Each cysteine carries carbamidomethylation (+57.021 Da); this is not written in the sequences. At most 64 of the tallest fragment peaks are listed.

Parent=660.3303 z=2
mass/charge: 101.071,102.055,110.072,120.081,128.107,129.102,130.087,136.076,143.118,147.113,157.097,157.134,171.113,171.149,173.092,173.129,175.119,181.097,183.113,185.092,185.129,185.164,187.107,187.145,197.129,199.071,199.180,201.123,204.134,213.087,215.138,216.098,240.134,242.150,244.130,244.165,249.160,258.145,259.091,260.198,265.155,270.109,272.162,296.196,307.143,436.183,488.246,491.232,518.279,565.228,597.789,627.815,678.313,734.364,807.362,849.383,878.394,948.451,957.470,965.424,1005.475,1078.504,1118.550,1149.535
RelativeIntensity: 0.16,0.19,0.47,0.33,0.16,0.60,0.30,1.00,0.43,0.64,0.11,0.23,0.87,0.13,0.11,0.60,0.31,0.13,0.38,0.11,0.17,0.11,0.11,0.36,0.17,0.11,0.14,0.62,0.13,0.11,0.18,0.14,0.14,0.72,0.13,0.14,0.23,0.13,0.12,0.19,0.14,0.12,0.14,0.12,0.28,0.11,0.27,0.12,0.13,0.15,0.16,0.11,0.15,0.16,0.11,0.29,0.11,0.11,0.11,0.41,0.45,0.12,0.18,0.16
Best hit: VAALSAELEECK (confidence 99%)
PTMs: only the fixed ones
Theoretical neutral mass: 1318.6439 Da
Error: +1.7 ppm
Backbone bonds with an ion: 10 of 11
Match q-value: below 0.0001
Order not fixed by the main ion series: V1-A2
Peak labels: immonium E 102.06, y1-H2O 129.10, y1-NH3 130.09, a2 143.12, y1 147.11, b2 171.11, b3 242.15, int. ALS 272.16, y2 307.14, y3 436.18, y4 565.23, y5 678.31, y6 807.36, y7 878.39, y8 965.42, y9 1078.50, y10 1149.54

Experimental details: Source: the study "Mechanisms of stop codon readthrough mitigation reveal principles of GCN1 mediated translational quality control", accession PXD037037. Species listed for the study: Caenorhabditis elegans and Homo sapiens. Protease used: trypsin. Fragmentation by HCD; spectra measured on Q Exactive HF.